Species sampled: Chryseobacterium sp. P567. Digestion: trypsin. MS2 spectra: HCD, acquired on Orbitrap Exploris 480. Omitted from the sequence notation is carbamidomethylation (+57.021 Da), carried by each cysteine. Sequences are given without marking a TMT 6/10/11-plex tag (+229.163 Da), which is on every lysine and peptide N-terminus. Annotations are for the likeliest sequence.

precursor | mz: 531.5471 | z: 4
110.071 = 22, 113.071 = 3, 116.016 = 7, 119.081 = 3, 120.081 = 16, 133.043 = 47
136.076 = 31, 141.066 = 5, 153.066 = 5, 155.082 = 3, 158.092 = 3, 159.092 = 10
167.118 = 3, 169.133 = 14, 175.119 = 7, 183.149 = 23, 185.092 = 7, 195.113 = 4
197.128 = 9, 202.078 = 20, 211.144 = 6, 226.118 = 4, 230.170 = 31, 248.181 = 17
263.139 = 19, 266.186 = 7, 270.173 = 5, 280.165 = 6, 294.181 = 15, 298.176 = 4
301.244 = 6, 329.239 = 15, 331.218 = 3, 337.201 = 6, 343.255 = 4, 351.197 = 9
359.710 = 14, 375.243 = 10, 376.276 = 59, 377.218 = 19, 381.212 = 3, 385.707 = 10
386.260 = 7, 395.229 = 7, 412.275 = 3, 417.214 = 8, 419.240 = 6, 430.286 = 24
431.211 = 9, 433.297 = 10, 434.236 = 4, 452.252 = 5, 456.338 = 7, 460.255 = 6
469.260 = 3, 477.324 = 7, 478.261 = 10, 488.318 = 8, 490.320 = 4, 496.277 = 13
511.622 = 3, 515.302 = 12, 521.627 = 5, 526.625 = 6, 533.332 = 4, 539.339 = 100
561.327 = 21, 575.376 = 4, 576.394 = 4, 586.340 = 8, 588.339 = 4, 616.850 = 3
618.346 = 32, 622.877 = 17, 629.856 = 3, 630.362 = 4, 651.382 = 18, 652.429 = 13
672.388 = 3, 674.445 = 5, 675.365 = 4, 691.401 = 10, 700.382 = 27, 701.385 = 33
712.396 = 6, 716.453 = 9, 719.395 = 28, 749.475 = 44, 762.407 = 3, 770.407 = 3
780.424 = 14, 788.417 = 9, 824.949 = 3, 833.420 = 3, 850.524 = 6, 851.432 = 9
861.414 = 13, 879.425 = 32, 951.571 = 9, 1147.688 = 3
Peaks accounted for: [(539.339, "y2+"), (376.276, "y1+"), (133.043, "imm. C(cam)"), (749.475, "y4+"), (701.385, "b5-H2O+"), (618.346, "b4+"), (879.425, "b6+"), (230.170, "whole tag"), (136.076, "imm. Y"), (719.395, "b5+"), (430.286, "b2+"), (183.149, "int(PI-CO)"), (561.327, "b3+"), (622.877, "y9++"), (329.239, "b1+"), (294.181, "int(PPV)"), (169.133, "int(PV-CO)"), (496.277, "int(PPVTT)"), (652.429, "y3+"), (861.414, "b6-H2O+"), (691.401, "a5+"), (375.243, "y4++"), (951.571, "y6+"), (851.432, "a6+"), (197.128, "int(PV)"), (395.229, "int(PPVT)"), (301.244, "a1+"), (211.144, "int(PI)"), (280.165, "int(PVT-H2O)"), (850.524, "y5+"), (270.173, "y2++"), (298.176, "int(PVT)"), (195.113, "int(PP)"), (533.332, "a3+"), (412.275, "b2-H2O+"), (167.118, "int(PP-CO)"), (1147.688, "y8+")]
Rank 1: VTMGTCPPVTTPIYK
How sure: secure, 99%
Alternatives: none found
Modified residues: only the fixed ones; Elemental formula: C90[13C]8H161N19[15N]2O26S2; Theoretical neutral mass: 2122.1572 Da; Cleavages seen: 13 of 14; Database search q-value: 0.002; Precursor neutral mass: 2122.159 Da; Order not shown by the fragments: P8-V9